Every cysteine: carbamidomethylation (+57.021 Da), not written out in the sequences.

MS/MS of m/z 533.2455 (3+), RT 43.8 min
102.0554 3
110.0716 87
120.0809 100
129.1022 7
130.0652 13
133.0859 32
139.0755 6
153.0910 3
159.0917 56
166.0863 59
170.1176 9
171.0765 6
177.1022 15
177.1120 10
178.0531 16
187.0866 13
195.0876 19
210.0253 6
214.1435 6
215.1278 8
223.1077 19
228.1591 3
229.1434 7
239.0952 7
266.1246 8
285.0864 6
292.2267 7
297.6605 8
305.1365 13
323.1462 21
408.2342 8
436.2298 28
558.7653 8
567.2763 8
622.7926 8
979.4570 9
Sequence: HGQLWDELHQMGF
Confidence: very high
Mods: none
Chemical formula: C72H100N20O20S
Monoisotopic mass: 1596.7143 Da
Mass error: +0.2 ppm
Share of listed intensity explained: 70%
Backbone bonds with an ion: 8 of 12
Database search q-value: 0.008
Ions assigned:
102.0554 3 imm E
110.0716 87 imm H
120.0809 100 imm F
129.1022 7 n/a
130.0652 13 n/a
133.0859 32 n/a
139.0755 6 n/a
153.0910 3 n/a
159.0917 56 imm W
166.0863 59 y1+
170.1176 9 n/a
171.0765 6 n/a
177.1022 15 n/a
177.1120 10 n/a
178.0531 16 n/a
187.0866 13 n/a
195.0876 19 b2+
210.0253 6 n/a
214.1435 6 n/a
215.1278 8 n/a
223.1077 19 y2+
228.1591 3 n/a
229.1434 7 n/a
239.0952 7 n/a
266.1246 8 int. HQ
285.0864 6 n/a
292.2267 7 n/a
297.6605 8 n/a
305.1365 13 b3-H2O+
323.1462 21 b3+
408.2342 8 a4+
436.2298 28 b4+
558.7653 8 b9++
567.2763 8 n/a
622.7926 8 b10++
979.4570 9 b8+

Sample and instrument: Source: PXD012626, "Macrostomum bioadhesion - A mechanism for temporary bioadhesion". Sampled organism(s): Macrostomum lignano. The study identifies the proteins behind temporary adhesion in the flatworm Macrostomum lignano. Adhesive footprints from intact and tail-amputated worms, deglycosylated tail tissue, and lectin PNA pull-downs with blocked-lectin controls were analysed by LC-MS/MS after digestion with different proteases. Sample details: strain: DV1; material: adhesive footprints. Digestion of the proteins employed chymotrypsin. Mass spectrometer: Q Exactive. Fragmentation method: HCD.